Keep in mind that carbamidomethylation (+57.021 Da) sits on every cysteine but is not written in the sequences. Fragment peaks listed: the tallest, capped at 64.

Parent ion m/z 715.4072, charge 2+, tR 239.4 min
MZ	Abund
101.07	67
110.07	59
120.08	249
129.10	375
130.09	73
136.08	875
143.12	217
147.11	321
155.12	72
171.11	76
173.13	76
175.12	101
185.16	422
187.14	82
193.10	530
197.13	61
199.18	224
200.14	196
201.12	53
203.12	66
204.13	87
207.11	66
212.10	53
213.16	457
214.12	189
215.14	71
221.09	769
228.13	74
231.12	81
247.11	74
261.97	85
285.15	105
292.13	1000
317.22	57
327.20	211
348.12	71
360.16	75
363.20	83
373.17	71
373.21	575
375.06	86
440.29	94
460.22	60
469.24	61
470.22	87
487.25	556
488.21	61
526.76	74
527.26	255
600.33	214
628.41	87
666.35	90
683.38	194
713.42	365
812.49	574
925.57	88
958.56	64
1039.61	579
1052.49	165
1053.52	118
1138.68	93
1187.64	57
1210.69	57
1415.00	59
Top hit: GYAVNIVLINPEK
Est. probability: 99%
Molecular formula: C66H108N16O19; Monoisotopic mass: 1428.7977 Da; Share of listed intensity explained: 74%; Bond coverage: 10 of 12; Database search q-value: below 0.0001
Ion assignments: 147.11 = y1, 373.21 = y3, 487.25 = y4, 600.33 = y5, 713.42 = y6, 812.49 = y7, 925.57 = y8, 1039.61 = y9, 1138.68 = y10, 221.09 = b2, 292.13 = b3, 129.10 = y1-H2O, 130.09 = y1-NH3, 469.24 = y4-H2O, 470.22 = y4-NH3, 488.21 = b5-NH3, 193.10 = a2, 143.12 = int AV-CO, 171.11 = int AV, 185.16 = int IV-CO, 200.14 = int NI-CO, 212.10 = int NP, 213.16 = int IV, 214.12 = int VN, 228.13 = int NI, 285.15 = int AVN, 327.20 = int VNI, 440.29 = int NIVL, 136.08 = Imm-Y

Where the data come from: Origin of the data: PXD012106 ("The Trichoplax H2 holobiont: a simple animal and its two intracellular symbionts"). The material is from Trichoplax sp. H2. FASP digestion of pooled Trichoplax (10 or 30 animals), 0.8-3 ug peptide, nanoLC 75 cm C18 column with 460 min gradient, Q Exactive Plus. The sample: material: whole animals. The digestion used trypsin. Acquired with HCD fragmentation.